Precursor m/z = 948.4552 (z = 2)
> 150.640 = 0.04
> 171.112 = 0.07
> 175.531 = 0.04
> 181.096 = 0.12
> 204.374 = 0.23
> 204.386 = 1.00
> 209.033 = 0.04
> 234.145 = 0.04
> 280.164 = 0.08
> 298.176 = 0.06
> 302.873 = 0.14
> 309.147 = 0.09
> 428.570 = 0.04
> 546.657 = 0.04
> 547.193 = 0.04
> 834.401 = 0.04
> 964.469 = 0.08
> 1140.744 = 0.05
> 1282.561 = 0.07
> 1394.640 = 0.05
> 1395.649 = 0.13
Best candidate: QN[+0.9840]KQLRADMEDLMSSK selected as M+1
ID confidence: 0.35
Other possibilities: QNKQ[+0.9840]LRADMEDLMSSK selected as M+1 - 0.10; QNKQLRADMEDLMSSK selected as M+2 - 0.10; Q[+0.9840]NKQLRADMEDLMSSK selected as M+1 - 0.10
Deamidation and a 13C precursor both add about 1 Da.
What each peak is under the best match: {"y2": 234.145, "y11": 1282.561, "y12": 1395.649}

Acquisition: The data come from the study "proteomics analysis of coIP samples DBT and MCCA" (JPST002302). The sample comes from Mus musculus. Co-immunoprecipitation proteomics from mouse hearts to examine interaction partners of BCKDH complex component DBT and of MCCA in wild type versus mitolnc-deficient mice. Specific antibody pull-downs are compared with IgG control pull-downs, with three biological replicates per group, each analysed as several runs. Conditions of this sample: genotype: wild type; treatment: anti-DBT antibody pull-down. Protease for the digest: trypsin. Which instrument and fragmentation? Q Exactive and HCD.